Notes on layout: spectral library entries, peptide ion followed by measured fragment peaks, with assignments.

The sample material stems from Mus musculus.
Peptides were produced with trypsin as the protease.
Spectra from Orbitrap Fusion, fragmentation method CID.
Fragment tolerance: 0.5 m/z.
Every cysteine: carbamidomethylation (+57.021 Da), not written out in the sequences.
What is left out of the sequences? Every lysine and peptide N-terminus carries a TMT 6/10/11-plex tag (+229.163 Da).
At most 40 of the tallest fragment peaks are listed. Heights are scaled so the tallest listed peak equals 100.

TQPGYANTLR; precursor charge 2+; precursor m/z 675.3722
230.2 9
331.3 26 <b1>
418.3 6
431.5 11 <a2>
441.4 6 <b2-H2O>
459.4 42 <b2>
501.4 5 <y9-H2O^2>
523.0 21
531.8 13
556.4 6
574.6 5 <y5>
581.4 6
609.5 5
618.4 6
634.7 5
643.5 53
644.7 8
648.9 5
653.4 50
654.5 7
657.4 25
658.4 6
661.4 8
666.5 61 <precursor-H2O^2>
748.7 5
776.6 13 <b5>
847.6 27 <b6>
874.5 5 <y8-NH3>
891.6 100 <y8>
961.6 7 <b7>
1001.6 8 <y9-H2O>
1019.6 25 <y9>
1062.7 17 <b8>
1120.8 14
1175.7 21 <b9>
1191.7 17
1192.7 20
1193.8 16
1194.8 6
1195.7 8
Probability correct: 99%